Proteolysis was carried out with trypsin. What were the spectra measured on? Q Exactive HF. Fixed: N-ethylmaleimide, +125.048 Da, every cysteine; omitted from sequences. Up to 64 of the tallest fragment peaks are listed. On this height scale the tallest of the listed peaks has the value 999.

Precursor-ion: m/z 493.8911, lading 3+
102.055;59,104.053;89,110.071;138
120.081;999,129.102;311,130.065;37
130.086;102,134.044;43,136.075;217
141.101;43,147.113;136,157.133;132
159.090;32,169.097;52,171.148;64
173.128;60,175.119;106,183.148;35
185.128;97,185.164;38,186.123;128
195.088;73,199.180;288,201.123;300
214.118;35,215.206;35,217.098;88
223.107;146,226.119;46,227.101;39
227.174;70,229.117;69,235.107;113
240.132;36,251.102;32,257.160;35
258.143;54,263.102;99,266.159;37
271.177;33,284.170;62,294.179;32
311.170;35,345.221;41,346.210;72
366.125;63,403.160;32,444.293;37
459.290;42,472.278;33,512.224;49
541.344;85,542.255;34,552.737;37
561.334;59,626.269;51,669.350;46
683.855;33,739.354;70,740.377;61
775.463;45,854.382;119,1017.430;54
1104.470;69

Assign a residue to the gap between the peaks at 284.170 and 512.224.
The gap comes to 228.054. The residue that fits is cysteine (C) with N-ethylmaleimide, residue mass 228.057.

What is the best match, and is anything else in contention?
FDLSYDLNCHK (confident, 99%)

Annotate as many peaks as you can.
- imm H, 110.071
- imm F, 120.081
- y1-H2O, 129.102
- y1-NH3, 130.086
- imm Y, 136.075
- y1, 147.113
- a2, 235.107
- b2, 263.102
- y2-H2O, 266.159
- y2, 284.170
- int(SYD), 366.125
- y3, 512.224
- y8(2+), 552.737
- y4, 626.269
- y5, 739.354
- b7, 854.382
- y7, 1017.430
- y8, 1104.470